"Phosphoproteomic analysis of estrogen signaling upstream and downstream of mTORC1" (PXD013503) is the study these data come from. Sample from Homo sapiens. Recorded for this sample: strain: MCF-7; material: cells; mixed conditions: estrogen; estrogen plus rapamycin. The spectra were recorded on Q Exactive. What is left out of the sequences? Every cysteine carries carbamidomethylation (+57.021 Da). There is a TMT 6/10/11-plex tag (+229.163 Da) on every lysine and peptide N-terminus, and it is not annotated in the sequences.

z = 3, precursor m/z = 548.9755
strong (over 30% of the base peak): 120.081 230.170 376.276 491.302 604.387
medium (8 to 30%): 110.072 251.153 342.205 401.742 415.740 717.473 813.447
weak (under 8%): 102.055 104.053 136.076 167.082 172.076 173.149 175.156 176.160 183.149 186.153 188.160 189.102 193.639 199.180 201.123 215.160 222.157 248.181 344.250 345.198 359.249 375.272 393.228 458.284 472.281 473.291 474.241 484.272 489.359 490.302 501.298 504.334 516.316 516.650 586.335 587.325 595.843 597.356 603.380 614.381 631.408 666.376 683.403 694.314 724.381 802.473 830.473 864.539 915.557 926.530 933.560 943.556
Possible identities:
1. RDLS(ph)FLLDK: very strong
Formula: C66[13C]8H124N15[15N]2O22P
Precursor error: -0.4 ppm
Bond coverage: 8 of 8
From protein: Lysine-specific demethylase PHF2 (PHF2, O75151)
Residues: 702-710
Organism: Homo sapiens
Order not fixed by the main ion series: none
What each peak is: 120.081 (immonium F), 193.639 (b1++), 230.170 (cleaved tag), 251.153 (b2++), 342.205 (b4-H3PO4++), 376.276 (y1+), 415.740 (b5-H3PO4++), 472.281 (b6-H3PO4++), 473.291 (y2-H2O+), 484.272 (b2-NH3+), 491.302 (y2+), 501.298 (b2+), 516.316 (prec-H3PO4+++), 516.650 (prec-H3PO4+++ iso1), 586.335 (b8-H3PO4++), 597.356 (b3-NH3+), 604.387 (y3+), 614.381 (b3+), 683.403 (b4-H3PO4+), 717.473 (y4+), 830.473 (b5-H3PO4+), 864.539 (y5+), 933.560 (y6-H3PO4+), 943.556 (b6-H3PO4+)